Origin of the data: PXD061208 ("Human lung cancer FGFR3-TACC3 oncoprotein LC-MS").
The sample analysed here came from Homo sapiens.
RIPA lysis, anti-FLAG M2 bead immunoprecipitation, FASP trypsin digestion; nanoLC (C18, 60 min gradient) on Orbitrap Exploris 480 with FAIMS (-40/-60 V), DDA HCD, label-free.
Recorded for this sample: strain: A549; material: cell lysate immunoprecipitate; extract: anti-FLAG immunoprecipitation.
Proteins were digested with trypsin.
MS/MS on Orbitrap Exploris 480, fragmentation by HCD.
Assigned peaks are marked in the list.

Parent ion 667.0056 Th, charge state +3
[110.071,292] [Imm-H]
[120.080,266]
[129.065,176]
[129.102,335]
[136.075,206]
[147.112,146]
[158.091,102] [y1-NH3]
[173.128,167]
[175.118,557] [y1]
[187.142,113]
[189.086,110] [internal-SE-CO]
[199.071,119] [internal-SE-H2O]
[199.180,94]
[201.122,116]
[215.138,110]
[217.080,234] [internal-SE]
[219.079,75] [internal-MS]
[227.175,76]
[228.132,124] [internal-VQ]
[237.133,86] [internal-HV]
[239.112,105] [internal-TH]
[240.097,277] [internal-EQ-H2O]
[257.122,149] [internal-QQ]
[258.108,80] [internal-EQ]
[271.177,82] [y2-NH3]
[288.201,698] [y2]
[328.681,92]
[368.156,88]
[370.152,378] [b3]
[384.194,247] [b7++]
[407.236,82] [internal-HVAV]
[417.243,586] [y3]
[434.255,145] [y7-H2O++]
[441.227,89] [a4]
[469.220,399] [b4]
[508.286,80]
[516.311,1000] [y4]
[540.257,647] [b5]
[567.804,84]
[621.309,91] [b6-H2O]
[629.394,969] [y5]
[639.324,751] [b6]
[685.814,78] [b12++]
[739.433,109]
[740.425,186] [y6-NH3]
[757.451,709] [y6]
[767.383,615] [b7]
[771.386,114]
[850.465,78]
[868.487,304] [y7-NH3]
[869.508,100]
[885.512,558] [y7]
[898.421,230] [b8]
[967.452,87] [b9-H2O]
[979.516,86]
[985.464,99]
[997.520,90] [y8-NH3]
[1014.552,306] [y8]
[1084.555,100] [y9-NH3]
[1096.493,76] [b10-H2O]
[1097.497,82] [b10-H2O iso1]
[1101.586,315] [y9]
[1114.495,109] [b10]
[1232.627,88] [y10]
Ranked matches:
#1 MTHVAVQMSEQQLVELR [0.99]
PTMs: none
Chemical formula: C84H143N25O27S2
Calculated mass: 1998.0027 Da
Share of listed intensity explained: 82%
Bond coverage: 14 of 16
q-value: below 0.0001
Species: Homo sapiens